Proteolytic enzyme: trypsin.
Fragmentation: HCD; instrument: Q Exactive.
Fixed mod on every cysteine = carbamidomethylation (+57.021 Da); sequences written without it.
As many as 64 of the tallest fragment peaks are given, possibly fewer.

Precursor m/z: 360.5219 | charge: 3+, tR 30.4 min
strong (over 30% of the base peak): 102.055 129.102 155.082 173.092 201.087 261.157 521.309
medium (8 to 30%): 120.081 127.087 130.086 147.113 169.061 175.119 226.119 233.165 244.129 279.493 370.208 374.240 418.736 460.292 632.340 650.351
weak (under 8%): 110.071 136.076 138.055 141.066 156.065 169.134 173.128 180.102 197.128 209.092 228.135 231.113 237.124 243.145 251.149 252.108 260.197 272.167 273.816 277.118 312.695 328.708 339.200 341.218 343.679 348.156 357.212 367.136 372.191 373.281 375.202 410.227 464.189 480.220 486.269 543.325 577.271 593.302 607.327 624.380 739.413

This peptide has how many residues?
10 residues in total.

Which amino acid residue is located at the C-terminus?
Lysine [K].

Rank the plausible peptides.
  EGGPN(deam)NHLLK | very high

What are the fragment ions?
147.113 (y1 +K), 260.197 (y2 +L), 373.281 (y3 +L), 624.380 (y5 +NH), 312.695 (y5(2+)), 739.413 (y6 +N(deam)), 370.208 (y6(2+)), 418.736 (y7(2+) +P), 279.493 (y7(3+)), 129.102 (y1-H2O), 130.086 (y1-NH3), 169.061 (b2-H2O), 102.055 (a1), 110.071 (immonium H)